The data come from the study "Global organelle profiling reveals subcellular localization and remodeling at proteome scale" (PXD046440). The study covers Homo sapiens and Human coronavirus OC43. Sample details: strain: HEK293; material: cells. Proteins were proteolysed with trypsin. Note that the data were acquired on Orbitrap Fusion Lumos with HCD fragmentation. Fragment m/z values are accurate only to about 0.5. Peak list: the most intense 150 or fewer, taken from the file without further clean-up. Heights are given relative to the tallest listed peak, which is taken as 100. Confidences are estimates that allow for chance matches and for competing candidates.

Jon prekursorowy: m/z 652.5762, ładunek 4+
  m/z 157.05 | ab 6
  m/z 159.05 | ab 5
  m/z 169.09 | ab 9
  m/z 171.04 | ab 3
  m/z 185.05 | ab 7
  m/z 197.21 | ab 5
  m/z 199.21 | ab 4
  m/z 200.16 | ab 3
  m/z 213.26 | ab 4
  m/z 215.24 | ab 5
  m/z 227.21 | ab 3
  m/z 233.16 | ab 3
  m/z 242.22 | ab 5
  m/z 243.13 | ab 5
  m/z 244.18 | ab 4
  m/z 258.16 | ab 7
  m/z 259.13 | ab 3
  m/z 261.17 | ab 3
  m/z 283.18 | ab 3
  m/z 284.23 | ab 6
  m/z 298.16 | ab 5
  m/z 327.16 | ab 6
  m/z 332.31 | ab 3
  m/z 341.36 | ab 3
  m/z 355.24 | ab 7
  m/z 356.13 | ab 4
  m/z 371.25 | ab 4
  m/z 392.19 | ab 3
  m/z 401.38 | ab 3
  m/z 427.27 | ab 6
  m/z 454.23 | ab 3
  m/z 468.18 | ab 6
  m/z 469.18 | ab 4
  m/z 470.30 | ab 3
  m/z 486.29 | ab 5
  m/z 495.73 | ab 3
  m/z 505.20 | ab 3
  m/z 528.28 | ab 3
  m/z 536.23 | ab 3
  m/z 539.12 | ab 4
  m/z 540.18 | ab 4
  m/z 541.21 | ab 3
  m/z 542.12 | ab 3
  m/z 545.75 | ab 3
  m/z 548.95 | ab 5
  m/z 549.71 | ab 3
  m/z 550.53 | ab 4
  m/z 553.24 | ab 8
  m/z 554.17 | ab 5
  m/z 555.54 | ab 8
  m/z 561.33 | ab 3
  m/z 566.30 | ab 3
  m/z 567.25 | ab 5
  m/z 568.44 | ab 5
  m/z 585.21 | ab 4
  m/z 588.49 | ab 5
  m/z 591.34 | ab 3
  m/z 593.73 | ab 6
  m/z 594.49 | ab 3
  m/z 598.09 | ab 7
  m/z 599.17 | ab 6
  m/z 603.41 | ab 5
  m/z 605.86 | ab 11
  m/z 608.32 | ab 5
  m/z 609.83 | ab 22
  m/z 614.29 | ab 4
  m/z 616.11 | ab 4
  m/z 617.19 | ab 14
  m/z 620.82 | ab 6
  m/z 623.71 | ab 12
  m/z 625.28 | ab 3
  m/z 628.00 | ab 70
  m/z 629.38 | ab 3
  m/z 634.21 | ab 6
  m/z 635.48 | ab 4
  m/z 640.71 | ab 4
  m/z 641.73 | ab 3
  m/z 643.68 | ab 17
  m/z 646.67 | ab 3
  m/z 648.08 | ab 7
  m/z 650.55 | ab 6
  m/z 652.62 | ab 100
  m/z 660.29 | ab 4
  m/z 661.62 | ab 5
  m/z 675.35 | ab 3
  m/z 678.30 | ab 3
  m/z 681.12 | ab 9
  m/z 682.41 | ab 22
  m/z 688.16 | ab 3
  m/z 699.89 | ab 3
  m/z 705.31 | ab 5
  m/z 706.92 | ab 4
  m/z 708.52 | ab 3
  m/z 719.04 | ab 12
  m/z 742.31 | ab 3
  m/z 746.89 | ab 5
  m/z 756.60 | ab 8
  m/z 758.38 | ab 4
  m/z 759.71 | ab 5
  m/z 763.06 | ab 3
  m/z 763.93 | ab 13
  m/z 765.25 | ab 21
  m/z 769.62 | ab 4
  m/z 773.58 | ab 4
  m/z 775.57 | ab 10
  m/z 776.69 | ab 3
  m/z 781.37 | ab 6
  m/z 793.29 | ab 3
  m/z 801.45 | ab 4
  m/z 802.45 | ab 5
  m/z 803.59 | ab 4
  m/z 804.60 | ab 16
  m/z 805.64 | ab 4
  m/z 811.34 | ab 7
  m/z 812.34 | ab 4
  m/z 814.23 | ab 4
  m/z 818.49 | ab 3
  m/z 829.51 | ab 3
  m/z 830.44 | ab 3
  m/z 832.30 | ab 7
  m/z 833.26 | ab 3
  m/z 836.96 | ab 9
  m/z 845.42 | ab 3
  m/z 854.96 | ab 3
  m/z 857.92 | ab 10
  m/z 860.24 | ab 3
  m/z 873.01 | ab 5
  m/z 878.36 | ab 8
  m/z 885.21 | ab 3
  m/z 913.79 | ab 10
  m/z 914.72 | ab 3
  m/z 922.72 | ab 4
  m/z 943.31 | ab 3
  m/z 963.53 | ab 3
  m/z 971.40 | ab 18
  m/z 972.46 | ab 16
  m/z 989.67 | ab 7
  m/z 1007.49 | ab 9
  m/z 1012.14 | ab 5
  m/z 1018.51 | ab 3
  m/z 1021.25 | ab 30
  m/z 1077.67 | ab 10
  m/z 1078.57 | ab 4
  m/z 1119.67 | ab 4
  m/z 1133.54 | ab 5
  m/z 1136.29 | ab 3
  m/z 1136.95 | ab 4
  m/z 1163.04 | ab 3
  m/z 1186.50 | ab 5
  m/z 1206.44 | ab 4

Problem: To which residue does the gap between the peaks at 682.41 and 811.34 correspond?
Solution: The peaks are 128.93 apart, matching glutamate (E) with residue mass 129.04.

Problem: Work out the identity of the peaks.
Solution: 553.24 (y4); 682.41 (y5 +E); 811.34 (y6 +E); 971.40 (y7 +C(+57.02)); 1186.50 (y9 +SQ); 650.55 (y10++ +L); 763.93 (y12++ +NL); 832.30 (y13++ +H); 555.54 (y13+++); 913.79 (y14++ +Y); 609.83 (y14+++); 1021.25 (y16++ +VD); 681.12 (y16+++); 1077.67 (y17++ +I); 719.04 (y17+++); 756.60 (y18+++ +L); 775.57 (y19+++ +G); 804.60 (y20+++ +S); 836.96 (y21+++ +P); 197.21 (b2 +VP); 284.23 (b3 +S); 454.23 (b5 +GL); 781.37 (b8 +IVD); 169.09 (a2); 812.34 (y6 isotope)

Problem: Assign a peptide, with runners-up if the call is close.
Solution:
  VPSGLIVDYHNLLSQC(+57.02)EESYRK (confidence 99%)